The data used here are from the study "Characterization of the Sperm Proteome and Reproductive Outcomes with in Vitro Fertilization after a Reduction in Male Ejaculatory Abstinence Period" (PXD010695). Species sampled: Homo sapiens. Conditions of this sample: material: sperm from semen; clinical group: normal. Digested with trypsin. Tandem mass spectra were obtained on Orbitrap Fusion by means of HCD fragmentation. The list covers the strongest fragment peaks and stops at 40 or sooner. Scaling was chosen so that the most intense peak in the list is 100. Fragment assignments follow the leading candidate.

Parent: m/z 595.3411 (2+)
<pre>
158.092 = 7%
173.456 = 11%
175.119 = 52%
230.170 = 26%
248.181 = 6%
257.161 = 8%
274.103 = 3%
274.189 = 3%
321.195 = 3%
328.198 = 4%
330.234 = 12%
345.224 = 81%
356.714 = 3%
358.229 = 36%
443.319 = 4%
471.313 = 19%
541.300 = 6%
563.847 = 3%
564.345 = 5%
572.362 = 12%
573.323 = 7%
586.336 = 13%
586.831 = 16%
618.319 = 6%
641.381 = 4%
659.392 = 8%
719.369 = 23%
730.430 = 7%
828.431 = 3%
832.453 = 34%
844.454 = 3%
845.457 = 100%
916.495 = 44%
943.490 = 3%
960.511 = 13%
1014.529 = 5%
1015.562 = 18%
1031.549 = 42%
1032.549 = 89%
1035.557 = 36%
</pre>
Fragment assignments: 175.119 y1 +R; 274.189 y2 +V; 345.224 y3 +A; 618.319 y6 +SAD; 719.369 y7 +T; 832.453 y8 +I; 358.229 b1 +(tmt)-Q; 471.313 b2 +I; 572.362 b3 +T; 659.392 b4 +S; 730.430 b5 +A; 845.457 b6 +D; 916.495 b7 +A; 1015.562 b8 +V; 158.092 y1-NH3; 257.161 y2-NH3; 328.198 y3-NH3; 641.381 b4-H2O; 828.431 b6-NH3; 330.234 a1; 443.319 a2; 586.336 p-H2O^2; 586.831 p-NH3^2; 274.103 internal-SAD; 230.170 intact tag
Call: (tmt)-QITSADAVR 99%
Elemental formula: C47[13C]4H89N14[15N]O17
Precursor mass error: +0.9 ppm
Intensity explained: 70%
Bonds covered: 8 of 8
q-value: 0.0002
Protein match: Echinoderm microtubule-associated protein-like 2 (EML2, O95834)
Protein's organism: Homo sapiens
Measured neutral mass: 1188.668 Da
Order not fixed by the main ion series: none